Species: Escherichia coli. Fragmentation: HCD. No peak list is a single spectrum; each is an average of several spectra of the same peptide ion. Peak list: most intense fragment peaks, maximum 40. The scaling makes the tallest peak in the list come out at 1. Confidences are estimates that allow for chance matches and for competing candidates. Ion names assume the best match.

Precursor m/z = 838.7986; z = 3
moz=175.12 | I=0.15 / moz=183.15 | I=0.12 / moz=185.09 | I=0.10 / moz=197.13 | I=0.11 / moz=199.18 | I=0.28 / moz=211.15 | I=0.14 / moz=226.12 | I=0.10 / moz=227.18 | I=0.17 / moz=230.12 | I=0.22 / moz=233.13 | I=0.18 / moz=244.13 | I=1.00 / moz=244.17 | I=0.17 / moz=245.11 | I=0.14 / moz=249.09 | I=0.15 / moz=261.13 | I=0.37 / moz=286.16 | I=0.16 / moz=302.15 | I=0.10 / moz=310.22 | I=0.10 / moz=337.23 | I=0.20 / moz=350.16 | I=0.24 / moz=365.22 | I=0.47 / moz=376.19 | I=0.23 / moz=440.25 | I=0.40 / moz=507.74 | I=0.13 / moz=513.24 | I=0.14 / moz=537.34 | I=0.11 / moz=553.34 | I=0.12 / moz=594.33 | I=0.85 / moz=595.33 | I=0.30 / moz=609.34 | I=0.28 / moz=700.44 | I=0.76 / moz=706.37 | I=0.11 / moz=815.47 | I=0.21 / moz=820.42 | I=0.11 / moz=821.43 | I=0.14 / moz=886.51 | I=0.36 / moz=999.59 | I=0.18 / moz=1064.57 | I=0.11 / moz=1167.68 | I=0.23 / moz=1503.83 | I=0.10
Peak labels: {"y6": 700.44, "y8": 886.51, "a2": 199.18, "y11": 1167.68, "y7": 815.47, "y9": 999.59, "b2": 227.18, "y1": 175.12}
Assignment: ILSFGADKISIN[Deamidated]SPALADPTLITR (probable)
Backbone bonds with an ion: 7 of 23; Protein match: Imidazole glycerol phosphate synthase subunit HisF (hisF, P60664); Location: 92-115; Taxon: Escherichia coli